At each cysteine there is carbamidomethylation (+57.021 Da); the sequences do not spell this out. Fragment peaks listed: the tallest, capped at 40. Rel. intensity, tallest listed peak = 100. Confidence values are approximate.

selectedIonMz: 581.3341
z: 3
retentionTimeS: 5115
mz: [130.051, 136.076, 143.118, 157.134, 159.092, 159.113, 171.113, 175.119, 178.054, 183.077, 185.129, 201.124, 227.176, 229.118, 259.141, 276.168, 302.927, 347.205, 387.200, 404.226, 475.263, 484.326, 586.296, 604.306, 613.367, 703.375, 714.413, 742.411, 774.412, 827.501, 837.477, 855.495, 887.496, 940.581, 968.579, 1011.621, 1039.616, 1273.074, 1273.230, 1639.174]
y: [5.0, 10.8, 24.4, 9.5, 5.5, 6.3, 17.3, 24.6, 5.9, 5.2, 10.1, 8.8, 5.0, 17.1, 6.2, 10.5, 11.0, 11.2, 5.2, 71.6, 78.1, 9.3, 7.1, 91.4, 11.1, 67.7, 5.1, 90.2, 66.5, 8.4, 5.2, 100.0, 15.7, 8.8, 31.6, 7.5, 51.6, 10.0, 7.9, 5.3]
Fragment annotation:
y1 +R	175.119
y2 +T	276.168
y3 +A	347.205
y4 +G	404.226
y5 +A	475.263
y6 +E	604.306
y7 +V	703.375
y8 +A	774.412
y9 +L	887.496
b4	484.326
b5 +E	613.367
b6 +E	742.411
b7 +L	855.495
b8 +L	968.579
b9 +A	1039.616
y2-NH3	259.141
y4-NH3	387.200
y6-H2O	586.296
b7-H2O	837.477
a6	714.413
a7	827.501
a8	940.581
a9	1011.621
internal-AV-CO	143.118
internal-LA-CO	157.134
internal-AV	171.113
internal-LA	185.129
internal-VE-CO	201.124
internal-LL	227.176
internal-VE	229.118
Likeliest peptide: RLTLEELLAVEAGATR (firm, 99%)
PTMs: none
Formula: C75H132N22O25
Monoisotopic mass: 1740.9734 Da
Bonds covered: 12 of 15
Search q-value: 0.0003
Source protein: U8 snoRNA-decapping enzyme (NUDT16, Q96DE0)
Protein positions: 114-129
Protein's organism: Homo sapiens
Neutral mass: 1740.980 Da
Residues whose order the peaks leave open: R1-L4

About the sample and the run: This one is from Homo sapiens. The sample: material: cells; treatment: in situ cross-linking with DSS; extract: anti-CCT antibody immunoprecipitation. Digestion: trypsin. Data were collected with HCD fragmentation on Q Exactive HF.